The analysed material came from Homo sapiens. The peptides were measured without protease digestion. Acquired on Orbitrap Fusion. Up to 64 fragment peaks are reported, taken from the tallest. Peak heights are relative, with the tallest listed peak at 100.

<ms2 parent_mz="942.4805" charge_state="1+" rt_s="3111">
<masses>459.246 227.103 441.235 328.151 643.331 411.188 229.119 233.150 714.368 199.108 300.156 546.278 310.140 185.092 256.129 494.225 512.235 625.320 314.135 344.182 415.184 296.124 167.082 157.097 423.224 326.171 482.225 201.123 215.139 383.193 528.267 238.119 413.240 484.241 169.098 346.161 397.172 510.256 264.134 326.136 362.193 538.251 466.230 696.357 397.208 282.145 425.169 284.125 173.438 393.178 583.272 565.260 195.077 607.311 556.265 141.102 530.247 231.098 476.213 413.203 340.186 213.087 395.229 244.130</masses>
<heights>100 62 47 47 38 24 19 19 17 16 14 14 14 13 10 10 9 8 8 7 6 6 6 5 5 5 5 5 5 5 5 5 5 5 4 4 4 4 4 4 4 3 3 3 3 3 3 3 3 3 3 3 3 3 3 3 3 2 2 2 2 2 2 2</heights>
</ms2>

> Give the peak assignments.
  459.246 y_4+
  227.103 int. PE
  441.235 y_4-H2O+
  328.151 int. PET
  643.331 y_6+
  411.188 int. PSPE
  229.119 b_2+
  233.150 y_2+
  714.368 y_7+
  199.108 int. PE-CO
  300.156 b_3+
  546.278 y_5+
  310.140 int. PET-H2O
  185.092 int. PS
  256.129 int. APS
  512.235 int. PSPET
  625.320 y_6-H2O+
  314.135 int. SPE
  344.182 y_3-H2O+
  415.184 int. SPET
  296.124 int. SPE-H2O
  167.082 int. PS-H2O
  157.097 int. PS-CO
  201.123 a_2+
  215.139 y_2-H2O+
  528.267 y_5-H2O+
  238.119 int. APS-H2O
  484.241 b_5+
  169.098 int. AP
  264.134 int. PSP-H2O
  362.193 y_3+
  466.230 b_5-H2O+
  696.357 y_7-H2O+
  397.208 b_4+
  282.145 int. PSP
  141.102 int. AP-CO
  231.098 int. ET
  213.087 int. ET-H2O

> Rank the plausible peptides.
VEAPSPETI (99%)

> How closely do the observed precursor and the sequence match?
Calc. m/z 942.4779, error +2.8 ppm.